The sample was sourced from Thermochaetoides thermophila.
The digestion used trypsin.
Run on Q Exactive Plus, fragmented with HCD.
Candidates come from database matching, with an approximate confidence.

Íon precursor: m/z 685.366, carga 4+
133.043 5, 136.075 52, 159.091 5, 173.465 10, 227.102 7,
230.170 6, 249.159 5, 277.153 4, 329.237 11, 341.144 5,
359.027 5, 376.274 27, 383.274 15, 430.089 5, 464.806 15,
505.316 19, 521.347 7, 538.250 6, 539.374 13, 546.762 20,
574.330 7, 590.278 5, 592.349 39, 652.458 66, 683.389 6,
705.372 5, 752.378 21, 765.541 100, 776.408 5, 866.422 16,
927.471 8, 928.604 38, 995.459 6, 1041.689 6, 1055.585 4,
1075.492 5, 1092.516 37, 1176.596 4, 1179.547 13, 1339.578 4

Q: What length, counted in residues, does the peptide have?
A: Length: 20 residues.

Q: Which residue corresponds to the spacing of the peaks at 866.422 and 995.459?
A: The gap equals 129.037 and corresponds to glutamate (E), which has a residue mass of 129.043.

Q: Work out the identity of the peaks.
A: 765.541 (b5) | 652.458 (b4) | 136.075 (imm Y) | 592.349 (y3) | 928.604 (b6) | 1092.516 (y7) | 376.274 (y1) | 752.378 (y4) | 546.762 (y7 2+) | 505.316 (y2) | 866.422 (y5) | 1179.547 (y8) | 539.374 (b3) | 329.237 (b1) | 227.102 (int(PE)) | 538.250 (y7-NH3 2+) | 995.459 (y6) | 230.170 (intact tag) | 1041.689 (b7) | 341.144 (int(PEN)) | 590.278 (y8 2+) | 133.043 (imm C(cam)) | 249.159 (int(IY-CO)) | 1075.492 (y7-NH3) | 1339.578 (y9) | 277.153 (int(IY))

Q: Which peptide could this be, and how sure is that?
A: {"(+229.16)-VPLLIYLSGLTC(+57.02)SPENC(+57.02)SEK(+229.16)": "99%"}